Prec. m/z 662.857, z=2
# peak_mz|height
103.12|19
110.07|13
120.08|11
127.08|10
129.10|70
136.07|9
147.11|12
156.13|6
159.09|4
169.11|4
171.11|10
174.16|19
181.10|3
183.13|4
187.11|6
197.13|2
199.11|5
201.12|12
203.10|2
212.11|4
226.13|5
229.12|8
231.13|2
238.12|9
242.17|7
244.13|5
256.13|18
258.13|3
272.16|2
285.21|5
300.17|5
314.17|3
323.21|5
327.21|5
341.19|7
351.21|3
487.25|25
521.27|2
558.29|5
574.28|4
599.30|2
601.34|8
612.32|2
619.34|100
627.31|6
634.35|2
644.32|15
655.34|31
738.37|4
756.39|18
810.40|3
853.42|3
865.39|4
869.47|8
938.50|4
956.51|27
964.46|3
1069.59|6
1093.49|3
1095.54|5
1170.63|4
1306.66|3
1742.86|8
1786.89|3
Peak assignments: 487.25 is y4, 558.29 is y5 +A, 655.34 is y6 +P, 756.39 is y7 +T, 869.47 is y8 +L, 956.51 is y9 +S, 1069.59 is y10 +I, 1170.63 is y11 +T, 634.35 is y12²⁺ +P, 256.13 is b3 +GPT, 129.10 is y1-H2O, 738.37 is y7-H2O, 938.50 is y9-H2O, 238.12 is b3-H2O, 351.21 is b4-H2O
Candidates, best first:
1) GPTISLTPAPNEK (very strong, 99%)
Explained intensity: 37%
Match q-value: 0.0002
Observed mass: 1323.699 Da
Order not shown by the fragments: P10-K13

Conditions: Cleaved with trypsin.